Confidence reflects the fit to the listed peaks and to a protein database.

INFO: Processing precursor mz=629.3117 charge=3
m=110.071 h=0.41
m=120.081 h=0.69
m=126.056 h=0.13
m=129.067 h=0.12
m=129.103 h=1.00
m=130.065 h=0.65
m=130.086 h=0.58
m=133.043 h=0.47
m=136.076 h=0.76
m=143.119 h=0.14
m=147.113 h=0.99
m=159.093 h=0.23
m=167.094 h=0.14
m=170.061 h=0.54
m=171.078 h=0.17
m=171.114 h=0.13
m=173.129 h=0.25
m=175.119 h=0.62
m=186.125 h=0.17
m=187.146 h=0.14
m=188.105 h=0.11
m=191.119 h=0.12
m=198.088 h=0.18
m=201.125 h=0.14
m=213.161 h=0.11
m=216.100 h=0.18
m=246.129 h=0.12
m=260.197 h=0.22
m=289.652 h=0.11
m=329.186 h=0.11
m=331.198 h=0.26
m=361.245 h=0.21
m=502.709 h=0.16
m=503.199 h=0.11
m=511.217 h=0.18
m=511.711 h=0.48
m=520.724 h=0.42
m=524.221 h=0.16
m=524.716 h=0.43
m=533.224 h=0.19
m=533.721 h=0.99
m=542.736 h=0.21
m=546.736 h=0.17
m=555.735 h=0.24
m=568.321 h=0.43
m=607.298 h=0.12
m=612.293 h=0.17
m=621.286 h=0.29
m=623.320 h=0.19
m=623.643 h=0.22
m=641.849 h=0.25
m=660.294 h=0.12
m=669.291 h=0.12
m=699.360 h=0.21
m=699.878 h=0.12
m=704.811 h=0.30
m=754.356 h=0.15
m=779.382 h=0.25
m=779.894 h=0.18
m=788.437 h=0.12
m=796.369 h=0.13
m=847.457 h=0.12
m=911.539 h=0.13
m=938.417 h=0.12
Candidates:
1. QSLC[Carbamidomethyl]DGQWH[Carbamidomethyl]SVAVTIK: 0.70
2. something unlisted: 0.30
Neutral mass: 1884.913 Da
Annotated peaks:
147.113 → y1 +K
260.197 → y2 +I
361.245 → y3 +T
911.539 → y8
641.849 → y11++ +GQW
699.360 → y12++ +D
779.382 → y13++ +C[Carbamidomethyl]
216.100 → b2 +QS
329.186 → b3 +L
129.103 → y1-H2O
130.086 → y1-NH3
198.088 → b2-H2O
669.291 → b11-H2O++
704.811 → b12-H2O++
754.356 → b13-H2O++
188.105 → a2
623.320 → p-H2O+++
623.643 → p-NH3+++
110.071 → H immonium
133.043 → C(cam) immonium
159.093 → W immonium

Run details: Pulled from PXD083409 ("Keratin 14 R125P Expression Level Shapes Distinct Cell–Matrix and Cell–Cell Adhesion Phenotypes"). Sample: Homo sapiens. Recorded for this sample: material: integrin adhesion complexes from keratinocytes; time: 72 h culture; extract: DTBP-crosslinked integrin adhesion complex isolation, in-gel trypsin digestion. The digest was prepared with trypsin. Recorded on Q Exactive HF.